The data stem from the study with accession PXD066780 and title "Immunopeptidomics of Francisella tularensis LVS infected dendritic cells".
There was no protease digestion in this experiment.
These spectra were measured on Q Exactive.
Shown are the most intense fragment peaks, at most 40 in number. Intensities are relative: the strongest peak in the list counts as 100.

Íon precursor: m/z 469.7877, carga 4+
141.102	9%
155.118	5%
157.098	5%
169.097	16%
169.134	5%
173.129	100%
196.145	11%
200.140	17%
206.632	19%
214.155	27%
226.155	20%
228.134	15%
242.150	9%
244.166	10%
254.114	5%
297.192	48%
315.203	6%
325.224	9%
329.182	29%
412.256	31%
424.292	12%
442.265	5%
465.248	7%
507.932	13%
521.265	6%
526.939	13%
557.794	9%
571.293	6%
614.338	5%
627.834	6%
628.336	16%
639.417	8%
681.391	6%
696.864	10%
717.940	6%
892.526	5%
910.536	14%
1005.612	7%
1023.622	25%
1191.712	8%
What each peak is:
- y2+ +KP, 244.166
- y3+ +A, 315.203
- y4+ +P, 412.256
- y4++, 206.632
- y14++, 717.940
- b3+ +TVQ, 329.182
- b4+ +I, 442.265
- y2-H2O+, 226.155
- y3-H2O+, 297.192
- y7-H2O+, 681.391
- y12-H2O+, 1191.712
- a2+, 173.129
- int PKV, 325.224
- int PKVV, 424.292
- int PKVVKS, 639.417
Sequence: TVQIPKVVKSPSSLPAKP (confidence 90%)
Formula: C86H150N22O24 | Theoretical neutral mass: 1875.1193 Da | Precursor mass error: +1.3 ppm | Intensity explained: 54% | Bonds covered: 5 of 17 | Protein match: SLAM family member 7 (Slamf7, Q8BHK6) | Location: 304-321 | Organism: Mus musculus | Measured neutral mass: 1875.122 Da